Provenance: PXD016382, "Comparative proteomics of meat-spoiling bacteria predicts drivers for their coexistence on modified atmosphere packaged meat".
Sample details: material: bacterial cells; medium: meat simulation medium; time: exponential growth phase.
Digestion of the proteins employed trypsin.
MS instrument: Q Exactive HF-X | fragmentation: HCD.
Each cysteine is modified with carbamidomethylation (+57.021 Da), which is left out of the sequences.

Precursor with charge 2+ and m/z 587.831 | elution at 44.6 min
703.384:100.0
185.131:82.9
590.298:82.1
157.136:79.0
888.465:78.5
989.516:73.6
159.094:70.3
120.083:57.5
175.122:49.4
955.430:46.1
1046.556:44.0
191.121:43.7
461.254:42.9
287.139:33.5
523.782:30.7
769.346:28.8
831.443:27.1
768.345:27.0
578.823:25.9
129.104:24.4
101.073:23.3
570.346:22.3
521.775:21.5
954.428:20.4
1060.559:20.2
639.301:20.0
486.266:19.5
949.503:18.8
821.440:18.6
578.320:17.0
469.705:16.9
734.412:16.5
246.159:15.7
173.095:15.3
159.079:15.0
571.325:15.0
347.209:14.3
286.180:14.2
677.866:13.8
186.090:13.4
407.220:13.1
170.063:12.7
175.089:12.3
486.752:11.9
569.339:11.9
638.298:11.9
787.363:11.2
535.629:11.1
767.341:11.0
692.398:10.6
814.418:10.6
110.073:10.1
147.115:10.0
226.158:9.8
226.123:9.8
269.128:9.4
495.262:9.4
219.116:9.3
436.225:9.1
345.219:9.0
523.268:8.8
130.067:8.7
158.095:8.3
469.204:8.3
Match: KPQEFWALR, 99%
Mods: none
Formula: C56H83N15O13
Backbone bonds with an ion: 5 of 8
Precursor neutral mass: 1173.647 Da
Residues whose order the peaks leave open: F5-L8
Labelled peaks: 159.094 = W immonium, 120.083 = F immonium, 175.122 = y1, 1046.556 = y8, 523.782 = y8++, 578.823 = parent-H2O++, 101.073 = Q immonium, 949.503 = y7, 821.440 = y6, 692.398 = y5, 226.158 = b2, 158.095 = y1-NH3